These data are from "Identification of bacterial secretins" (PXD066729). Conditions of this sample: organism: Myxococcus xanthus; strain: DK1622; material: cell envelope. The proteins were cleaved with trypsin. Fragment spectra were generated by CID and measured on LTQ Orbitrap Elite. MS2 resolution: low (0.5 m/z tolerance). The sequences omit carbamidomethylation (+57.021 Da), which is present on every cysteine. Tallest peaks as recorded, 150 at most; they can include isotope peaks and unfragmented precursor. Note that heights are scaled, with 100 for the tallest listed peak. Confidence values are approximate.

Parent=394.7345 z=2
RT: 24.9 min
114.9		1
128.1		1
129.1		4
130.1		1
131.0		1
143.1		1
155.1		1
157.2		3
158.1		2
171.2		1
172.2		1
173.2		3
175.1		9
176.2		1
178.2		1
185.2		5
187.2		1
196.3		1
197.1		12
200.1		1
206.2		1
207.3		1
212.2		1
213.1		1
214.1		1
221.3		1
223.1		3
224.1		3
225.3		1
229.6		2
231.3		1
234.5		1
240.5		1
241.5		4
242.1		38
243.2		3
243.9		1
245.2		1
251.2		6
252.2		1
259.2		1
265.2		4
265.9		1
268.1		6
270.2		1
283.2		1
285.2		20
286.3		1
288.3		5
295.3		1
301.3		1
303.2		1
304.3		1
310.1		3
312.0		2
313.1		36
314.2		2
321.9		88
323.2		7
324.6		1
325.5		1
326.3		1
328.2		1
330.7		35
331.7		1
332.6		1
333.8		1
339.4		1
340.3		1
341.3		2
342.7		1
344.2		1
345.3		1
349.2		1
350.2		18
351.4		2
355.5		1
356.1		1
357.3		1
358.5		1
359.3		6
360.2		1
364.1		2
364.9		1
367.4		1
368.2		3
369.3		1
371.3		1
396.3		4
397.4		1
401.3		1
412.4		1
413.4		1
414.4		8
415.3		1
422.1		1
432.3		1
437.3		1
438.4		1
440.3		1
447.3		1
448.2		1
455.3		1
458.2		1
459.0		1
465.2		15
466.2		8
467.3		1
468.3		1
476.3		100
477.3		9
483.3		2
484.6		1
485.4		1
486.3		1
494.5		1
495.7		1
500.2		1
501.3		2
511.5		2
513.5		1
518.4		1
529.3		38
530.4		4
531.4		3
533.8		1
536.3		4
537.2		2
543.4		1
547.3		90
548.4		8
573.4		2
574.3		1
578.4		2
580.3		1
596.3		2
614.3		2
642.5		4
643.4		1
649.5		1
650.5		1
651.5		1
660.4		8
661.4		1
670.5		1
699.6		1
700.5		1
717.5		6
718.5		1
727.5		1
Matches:
- AGLATSIR (99%)
Mods: none
Molecular formula: C33H61N11O11
Calculated monoisotopic mass: 787.4552 Da
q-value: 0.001
Ions assigned:
b(2): 129.1
y(1)-H2O: 157.2
y(1): 175.1
b(3): 242.1
a(4): 285.2
y(2): 288.3
b(4): 313.1
y(6)-H2O++: 321.9
y(6)++: 330.7
y(7)-H2O++: 350.2
y(7)++: 359.3
b(5): 414.4
b(5) isotope: 415.3
y(4): 476.3
y(4) isotope: 477.3
b(6): 501.3
y(5): 547.3
y(5) isotope: 548.4
y(6)-H2O: 642.5
y(6)-H2O isotope: 643.4
y(6): 660.4
y(6) isotope: 661.4
y(7): 717.5
y(7) isotope: 718.5